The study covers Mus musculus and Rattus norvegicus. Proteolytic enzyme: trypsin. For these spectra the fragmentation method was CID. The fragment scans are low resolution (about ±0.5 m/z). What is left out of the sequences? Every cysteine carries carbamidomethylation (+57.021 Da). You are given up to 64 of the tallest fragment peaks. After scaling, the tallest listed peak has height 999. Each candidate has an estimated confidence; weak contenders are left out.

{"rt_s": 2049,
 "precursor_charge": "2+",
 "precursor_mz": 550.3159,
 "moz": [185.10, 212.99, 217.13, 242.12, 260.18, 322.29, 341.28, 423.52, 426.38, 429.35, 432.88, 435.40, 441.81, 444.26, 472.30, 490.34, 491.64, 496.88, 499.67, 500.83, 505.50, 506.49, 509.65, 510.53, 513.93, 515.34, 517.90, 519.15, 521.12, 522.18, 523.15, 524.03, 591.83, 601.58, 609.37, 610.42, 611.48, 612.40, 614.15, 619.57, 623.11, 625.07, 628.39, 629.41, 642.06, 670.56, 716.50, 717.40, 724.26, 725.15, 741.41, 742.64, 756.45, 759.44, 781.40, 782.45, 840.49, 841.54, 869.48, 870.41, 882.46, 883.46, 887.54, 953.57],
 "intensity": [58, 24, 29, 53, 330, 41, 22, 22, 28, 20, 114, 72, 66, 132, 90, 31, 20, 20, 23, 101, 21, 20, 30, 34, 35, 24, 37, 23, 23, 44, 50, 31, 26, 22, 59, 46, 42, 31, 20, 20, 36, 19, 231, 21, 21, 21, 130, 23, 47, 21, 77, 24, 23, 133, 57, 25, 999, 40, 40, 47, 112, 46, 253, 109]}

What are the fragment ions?
* 840.49 = b(7)+
* 260.18 = y(2)+
* 887.54 = y(7)+
* 628.39 = y(5)+ or b(5)+
* 759.44 = y(6)+
* 444.26 = y(7)++ or a(4)+
* 953.57 = b(8)+
* 500.83 = y(8)++
* 472.30 = y(4)+ or b(4)+
* 741.41 = y(6)-H2O+
* 185.10 = a(2)+
* 841.54 = b(7)+ isotope
* 869.48 = y(7)-H2O+
* 341.28 = b(3)+

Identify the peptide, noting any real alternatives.
VIQMRPDLK
Probability: 0.99
Close rivals: none in contention

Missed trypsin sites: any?
Zero missed sites.

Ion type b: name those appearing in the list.
b3, b7 and b8.

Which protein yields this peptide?
Glutamate receptor 2 (Gria2, P23819, Mus musculus), residues 125 to 133; the same sequence is also encoded elsewhere (other genes: 1).